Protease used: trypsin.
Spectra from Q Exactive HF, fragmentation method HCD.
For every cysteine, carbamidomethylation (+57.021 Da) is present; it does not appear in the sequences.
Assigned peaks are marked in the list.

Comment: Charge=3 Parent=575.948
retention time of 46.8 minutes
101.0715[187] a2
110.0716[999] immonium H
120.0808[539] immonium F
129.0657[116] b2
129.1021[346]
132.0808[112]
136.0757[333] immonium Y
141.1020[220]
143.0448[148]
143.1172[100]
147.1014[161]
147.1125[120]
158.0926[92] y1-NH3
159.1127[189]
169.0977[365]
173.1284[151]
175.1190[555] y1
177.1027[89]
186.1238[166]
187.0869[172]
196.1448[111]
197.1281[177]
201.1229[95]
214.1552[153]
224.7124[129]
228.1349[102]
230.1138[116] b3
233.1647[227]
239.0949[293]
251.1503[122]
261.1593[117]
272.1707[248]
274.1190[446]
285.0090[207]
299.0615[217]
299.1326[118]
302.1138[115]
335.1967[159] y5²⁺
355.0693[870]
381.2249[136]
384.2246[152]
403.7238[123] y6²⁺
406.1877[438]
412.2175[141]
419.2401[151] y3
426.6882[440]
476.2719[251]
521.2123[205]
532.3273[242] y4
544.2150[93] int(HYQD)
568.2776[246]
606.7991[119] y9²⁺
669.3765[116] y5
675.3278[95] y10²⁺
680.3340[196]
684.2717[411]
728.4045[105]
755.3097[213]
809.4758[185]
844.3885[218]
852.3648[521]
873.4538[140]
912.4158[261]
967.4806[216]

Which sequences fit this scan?
GATFHYQDHHLMLR
Certainty: high

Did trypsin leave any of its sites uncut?
It has none.

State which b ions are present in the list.
b2 and b3.

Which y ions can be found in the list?
y1, y3, y4, y5, y6, y9 and y10.